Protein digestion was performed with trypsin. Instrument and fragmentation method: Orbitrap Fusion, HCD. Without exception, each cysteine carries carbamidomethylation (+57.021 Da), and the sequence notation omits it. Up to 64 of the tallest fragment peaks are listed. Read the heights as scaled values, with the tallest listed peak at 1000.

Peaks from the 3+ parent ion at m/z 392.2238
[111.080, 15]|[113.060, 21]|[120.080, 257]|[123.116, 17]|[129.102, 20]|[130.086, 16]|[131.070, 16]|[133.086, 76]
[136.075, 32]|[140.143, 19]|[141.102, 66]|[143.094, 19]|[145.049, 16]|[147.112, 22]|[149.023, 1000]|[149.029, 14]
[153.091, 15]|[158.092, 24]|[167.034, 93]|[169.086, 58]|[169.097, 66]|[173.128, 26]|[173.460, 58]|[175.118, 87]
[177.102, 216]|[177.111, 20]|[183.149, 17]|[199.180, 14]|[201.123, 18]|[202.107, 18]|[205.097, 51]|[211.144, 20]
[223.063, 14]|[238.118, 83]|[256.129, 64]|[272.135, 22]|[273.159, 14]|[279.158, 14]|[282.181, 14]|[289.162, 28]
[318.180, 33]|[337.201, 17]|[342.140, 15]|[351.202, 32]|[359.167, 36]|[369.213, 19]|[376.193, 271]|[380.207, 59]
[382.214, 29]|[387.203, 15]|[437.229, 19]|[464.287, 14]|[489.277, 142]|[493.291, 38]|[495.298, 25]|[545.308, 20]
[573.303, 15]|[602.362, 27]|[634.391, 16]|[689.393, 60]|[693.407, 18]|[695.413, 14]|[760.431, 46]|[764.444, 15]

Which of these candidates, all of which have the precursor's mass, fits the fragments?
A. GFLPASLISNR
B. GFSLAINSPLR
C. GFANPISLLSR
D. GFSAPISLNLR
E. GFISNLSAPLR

Final answer: A, GFLPASLISNR.

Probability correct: 99%
Peaks accounted for: {"F immonium": 120.080, "y1-NH3": 158.092, "y1": 175.118, "a2": 177.102, "b2": 205.097, "internal PAS-H2O": 238.118, "internal PAS": 256.129, "y2-NH3": 272.135, "internal LPA": 282.181, "y2": 289.162, "b3": 318.180, "y3-NH3": 359.167, "internal LPAS": 369.213, "y3": 376.193, "y4": 489.277, "a6": 545.308, "b6": 573.303, "y5": 602.362, "y6": 689.393, "y7": 760.431}